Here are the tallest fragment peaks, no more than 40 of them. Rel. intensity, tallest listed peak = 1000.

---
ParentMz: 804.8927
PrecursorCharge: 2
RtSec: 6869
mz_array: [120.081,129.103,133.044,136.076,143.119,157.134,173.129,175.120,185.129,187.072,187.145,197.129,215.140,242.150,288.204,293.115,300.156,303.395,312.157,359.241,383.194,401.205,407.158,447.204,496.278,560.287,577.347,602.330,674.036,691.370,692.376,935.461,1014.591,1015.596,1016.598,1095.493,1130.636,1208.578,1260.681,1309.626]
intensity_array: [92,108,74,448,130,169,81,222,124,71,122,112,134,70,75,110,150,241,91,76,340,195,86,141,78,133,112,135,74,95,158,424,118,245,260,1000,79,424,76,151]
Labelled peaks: 175.120 [y1 +R], 288.204 [y2 +L], 359.241 [y3 +A], 602.330 [y5 +NE], 935.461 [y8 +EGF], 1095.493 [y9 +C[Carbamidomethyl]], 1208.578 [y10 +L], 1309.626 [y11 +T], 187.072 [b2 +AD], 300.156 [b3 +L], 401.205 [b4 +T], 383.194 [b4-H2O], 496.278 [b5-H2O], 157.134 [int(AL-CO)], 185.129 [int(AL)], 187.145 [int(LT-CO)], 197.129 [int(LT-H2O)], 215.140 [int(LT)], 120.081 [imm. F], 133.044 [imm. C(cam)]
Ranking:
- ADLTLC[Carbamidomethyl]EGFNEALR, probability 0.99
Modifications: carbamidomethylation on C6
Formula: C68H109N19O24S
Share of listed intensity explained: 59%
Bonds covered: 9 of 13
Order not fixed by the main ion series: A1-D2, E7-F9, N10-E11

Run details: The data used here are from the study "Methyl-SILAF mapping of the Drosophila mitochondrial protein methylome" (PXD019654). The sample originates from Drosophila melanogaster. Protease used: trypsin. How were the ions fragmented? By HCD.